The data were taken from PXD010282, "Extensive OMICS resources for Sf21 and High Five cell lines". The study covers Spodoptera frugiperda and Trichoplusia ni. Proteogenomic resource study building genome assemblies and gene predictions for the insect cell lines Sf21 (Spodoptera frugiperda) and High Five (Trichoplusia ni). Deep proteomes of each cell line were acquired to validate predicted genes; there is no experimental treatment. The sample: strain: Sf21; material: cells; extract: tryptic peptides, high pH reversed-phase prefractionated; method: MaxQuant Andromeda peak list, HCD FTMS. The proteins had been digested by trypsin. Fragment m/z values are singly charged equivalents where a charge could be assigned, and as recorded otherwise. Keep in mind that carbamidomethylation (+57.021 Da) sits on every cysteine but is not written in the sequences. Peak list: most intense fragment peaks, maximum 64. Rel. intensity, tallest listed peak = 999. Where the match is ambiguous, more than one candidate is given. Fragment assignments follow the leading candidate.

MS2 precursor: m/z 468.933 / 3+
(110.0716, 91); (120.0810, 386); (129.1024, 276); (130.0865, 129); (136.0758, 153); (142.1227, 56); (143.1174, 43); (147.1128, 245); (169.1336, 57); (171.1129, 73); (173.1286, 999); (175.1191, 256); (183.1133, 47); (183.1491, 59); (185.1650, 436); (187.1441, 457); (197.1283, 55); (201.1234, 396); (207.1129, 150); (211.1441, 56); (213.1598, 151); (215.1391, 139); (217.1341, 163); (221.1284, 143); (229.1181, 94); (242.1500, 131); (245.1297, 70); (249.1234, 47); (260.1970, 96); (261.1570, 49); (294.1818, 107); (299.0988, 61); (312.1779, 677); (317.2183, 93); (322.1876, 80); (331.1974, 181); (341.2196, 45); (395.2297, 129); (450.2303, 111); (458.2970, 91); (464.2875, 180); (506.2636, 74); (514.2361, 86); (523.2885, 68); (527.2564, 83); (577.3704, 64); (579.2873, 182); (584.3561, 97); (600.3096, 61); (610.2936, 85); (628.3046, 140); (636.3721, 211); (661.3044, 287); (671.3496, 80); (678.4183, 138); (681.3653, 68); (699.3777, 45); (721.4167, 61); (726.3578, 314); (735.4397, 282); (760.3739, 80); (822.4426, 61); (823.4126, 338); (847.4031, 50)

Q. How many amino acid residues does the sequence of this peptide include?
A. 13 residues.

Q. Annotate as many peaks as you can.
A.
147.1128,y1
260.1970,y2
317.2183,y3
464.2875,y4
577.3704,y5
678.4183,y6
527.2564,b5
628.3046,b6
129.1024,y1-H2O
130.0865,y1-NH3
331.1974,y6-NH3^2
610.2936,b6-H2O
600.3096,a6
120.0810,F immonium

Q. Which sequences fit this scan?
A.
1) RPESGTVTIFGLK (prob. 99%)

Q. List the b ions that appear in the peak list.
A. b5 and b6.

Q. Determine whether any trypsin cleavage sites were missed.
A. Count: 0.

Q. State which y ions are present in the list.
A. y1, y2, y3, y4, y5 and y6.

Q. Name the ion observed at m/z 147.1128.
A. Identity of m/z 147.1128: y1 - the last residue (K), charge 1+.